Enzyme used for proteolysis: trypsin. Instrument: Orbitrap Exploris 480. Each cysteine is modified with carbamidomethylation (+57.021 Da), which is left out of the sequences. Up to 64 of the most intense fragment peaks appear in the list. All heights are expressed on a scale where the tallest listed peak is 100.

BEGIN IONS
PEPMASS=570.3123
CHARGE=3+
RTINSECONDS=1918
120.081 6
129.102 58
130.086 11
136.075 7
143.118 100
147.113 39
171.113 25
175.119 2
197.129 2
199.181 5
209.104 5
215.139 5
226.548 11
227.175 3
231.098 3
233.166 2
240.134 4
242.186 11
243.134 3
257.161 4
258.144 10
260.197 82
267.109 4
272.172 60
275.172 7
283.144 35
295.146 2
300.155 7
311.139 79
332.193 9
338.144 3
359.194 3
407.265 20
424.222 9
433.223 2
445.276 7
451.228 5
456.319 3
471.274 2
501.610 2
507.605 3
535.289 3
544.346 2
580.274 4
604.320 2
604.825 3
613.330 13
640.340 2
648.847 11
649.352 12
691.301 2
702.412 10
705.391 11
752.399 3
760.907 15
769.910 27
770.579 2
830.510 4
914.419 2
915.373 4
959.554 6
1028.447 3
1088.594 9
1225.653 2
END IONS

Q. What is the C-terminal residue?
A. K (lysine).

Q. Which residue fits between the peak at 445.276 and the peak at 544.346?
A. The gap comes to 99.070. The residue that fits is valine (V), residue mass 99.068.

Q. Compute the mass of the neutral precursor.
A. It comes to 1707.915 Da, via (m/z − 1.00728) × 3.

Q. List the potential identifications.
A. GIELAHEEKGTVLGQK
Conf.: 99%
Lower-ranked matches: n/a

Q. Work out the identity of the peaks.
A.
m/z 129.102: y1-H2O
m/z 130.086: y1-NH3
m/z 143.118: a2
m/z 147.113: y1
m/z 171.113: b2
m/z 209.104: int AH
m/z 215.139: int IE-CO
m/z 243.134: int IE
m/z 257.161: y2-H2O
m/z 258.144: y2-NH3
m/z 267.109: int HE
m/z 275.172: y2
m/z 300.155: b3
m/z 332.193: y3
m/z 338.144: int AHE
m/z 445.276: y4
m/z 451.228: int ELAH
m/z 471.274: y9-H2O 2+
m/z 544.346: y5
m/z 604.320: y11-H2O 2+
m/z 604.825: y11-H2O 2+ M+1
m/z 613.330: y11 2+
m/z 640.340: y12-NH3 2+
m/z 648.847: y12 2+
m/z 649.352: y12 2+ M+1
m/z 702.412: y7
m/z 705.391: y13 2+
m/z 760.907: y14-H2O 2+
m/z 769.910: y14 2+
m/z 830.510: y8
m/z 959.554: y9
m/z 1088.594: y10
m/z 1225.653: y11